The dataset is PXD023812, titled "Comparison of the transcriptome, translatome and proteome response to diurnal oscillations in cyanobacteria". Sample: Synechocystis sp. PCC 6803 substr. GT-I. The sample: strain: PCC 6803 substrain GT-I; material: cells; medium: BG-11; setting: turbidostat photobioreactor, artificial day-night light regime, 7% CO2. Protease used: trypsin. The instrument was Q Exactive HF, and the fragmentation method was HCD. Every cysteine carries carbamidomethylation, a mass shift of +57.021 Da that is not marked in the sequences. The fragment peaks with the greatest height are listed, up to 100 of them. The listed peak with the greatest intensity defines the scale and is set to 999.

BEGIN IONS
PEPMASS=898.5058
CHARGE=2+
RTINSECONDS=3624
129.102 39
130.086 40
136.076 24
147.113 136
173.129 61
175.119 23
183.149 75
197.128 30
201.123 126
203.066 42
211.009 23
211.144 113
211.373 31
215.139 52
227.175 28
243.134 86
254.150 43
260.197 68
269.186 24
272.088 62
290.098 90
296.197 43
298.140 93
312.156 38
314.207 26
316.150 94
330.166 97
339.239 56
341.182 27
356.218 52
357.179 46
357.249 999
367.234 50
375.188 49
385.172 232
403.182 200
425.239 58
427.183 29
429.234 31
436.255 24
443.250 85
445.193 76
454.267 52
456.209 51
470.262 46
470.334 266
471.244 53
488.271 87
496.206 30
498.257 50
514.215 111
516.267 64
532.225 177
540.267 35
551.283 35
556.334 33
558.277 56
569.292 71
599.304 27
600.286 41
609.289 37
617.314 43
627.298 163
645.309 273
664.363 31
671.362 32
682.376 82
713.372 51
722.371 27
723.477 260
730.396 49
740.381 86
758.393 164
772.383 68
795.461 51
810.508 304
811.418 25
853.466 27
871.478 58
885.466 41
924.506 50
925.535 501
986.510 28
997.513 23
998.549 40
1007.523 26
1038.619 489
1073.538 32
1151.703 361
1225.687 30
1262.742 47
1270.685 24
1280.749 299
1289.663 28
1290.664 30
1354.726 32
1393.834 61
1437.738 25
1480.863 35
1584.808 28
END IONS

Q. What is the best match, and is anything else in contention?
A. ISDSLELLDSPGVIPLK, confident

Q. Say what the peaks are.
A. 147.113 y1 +K, 260.197 y2 +L, 357.249 y3 +P, 470.334 y4 +I, 723.477 y7 +PGV, 810.508 y8 +S, 925.535 y9 +D, 1038.619 y10 +L, 1151.703 y11 +L, 1280.749 y12 +E, 1393.834 y13 +L, 1480.863 y14 +S, 201.123 b2 +IS, 316.150 b3 +D, 403.182 b4 +S, 516.267 b5 +L, 645.309 b6 +E, 758.393 b7 +L, 871.478 b8 +L, 986.510 b9 +D, 1073.538 b10 +S, 129.102 y1-H2O, 130.086 y1-NH3, 339.239 y3-H2O, 454.267 y9-H2O(2+), 1262.742 y12-H2O, 298.140 b3-H2O, 385.172 b4-H2O, 498.257 b5-H2O, 627.298 b6-H2O, 740.381 b7-H2O, 853.466 b8-H2O, 173.129 a2, 375.188 a4, 488.271 a5, 617.314 a6, 730.396 a7, 183.149 internal-IP-CO, 203.066 internal-SD, 211.144 internal-IP, 215.139 internal-LE-CO, 227.175 internal-LL, 243.134 internal-LE, 254.150 internal-PGV, 272.088 internal-SDS-H2O, 290.098 internal-SDS, 312.156 internal-SLE-H2O, 330.166 internal-SLE, 341.182 internal-SPGV, 356.218 internal-LEL, 367.234 internal-PGVI, 429.234 internal-LLDS, 443.250 internal-SLEL, 445.193 internal-DSLE, 471.244 internal-ELLD

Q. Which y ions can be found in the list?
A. y1, y2, y3, y4, y7, y8, y9, y10, y11, y12, y13 and y14.

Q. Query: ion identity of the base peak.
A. m/z 357.249 is due to y3, that is, the last 3 residues (PLK), charge 1+.

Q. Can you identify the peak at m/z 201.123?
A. m/z 201.123 = b2; the first 2 residues (IS), charge 1+.

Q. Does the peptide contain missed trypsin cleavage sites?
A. No, none.